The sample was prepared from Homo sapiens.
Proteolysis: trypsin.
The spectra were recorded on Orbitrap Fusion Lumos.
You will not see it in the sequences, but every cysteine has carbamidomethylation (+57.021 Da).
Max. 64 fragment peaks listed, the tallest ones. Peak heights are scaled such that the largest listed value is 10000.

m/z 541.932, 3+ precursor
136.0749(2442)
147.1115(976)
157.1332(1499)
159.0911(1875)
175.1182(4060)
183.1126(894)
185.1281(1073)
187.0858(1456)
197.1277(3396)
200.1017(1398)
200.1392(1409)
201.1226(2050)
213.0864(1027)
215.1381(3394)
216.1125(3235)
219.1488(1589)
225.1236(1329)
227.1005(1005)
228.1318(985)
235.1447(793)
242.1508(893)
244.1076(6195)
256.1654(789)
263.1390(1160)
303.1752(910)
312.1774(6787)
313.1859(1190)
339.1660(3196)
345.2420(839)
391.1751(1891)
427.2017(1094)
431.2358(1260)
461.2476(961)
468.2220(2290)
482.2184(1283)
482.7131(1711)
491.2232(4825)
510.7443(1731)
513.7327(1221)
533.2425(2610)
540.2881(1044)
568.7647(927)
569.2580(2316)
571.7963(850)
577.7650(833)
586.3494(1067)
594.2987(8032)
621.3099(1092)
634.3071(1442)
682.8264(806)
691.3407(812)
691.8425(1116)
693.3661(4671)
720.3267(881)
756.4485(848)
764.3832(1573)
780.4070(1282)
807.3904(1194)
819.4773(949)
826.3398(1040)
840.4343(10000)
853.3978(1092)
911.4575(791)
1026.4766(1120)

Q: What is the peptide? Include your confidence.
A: ELNLQDFSHLDHR
Reliability: confident

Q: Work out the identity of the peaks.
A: [(312.1774, "y2"), (175.1182, "y1"), (215.1381, "a2"), (339.1660, "b3-H2O"), (569.2580, "y9-NH3 2+"), (764.3832, "y6"), (634.3071, "y10 2+"), (225.1236, "b2-H2O"), (513.7327, "y8 2+"), (1026.4766, "y8"), (691.8425, "y11 2+ isotope"), (427.2017, "y3"), (540.2881, "y4"), (568.7647, "y9-H2O 2+"), (577.7650, "y9 2+"), (691.3407, "y11 2+"), (682.8264, "y11-NH3 2+"), (911.4575, "y7")]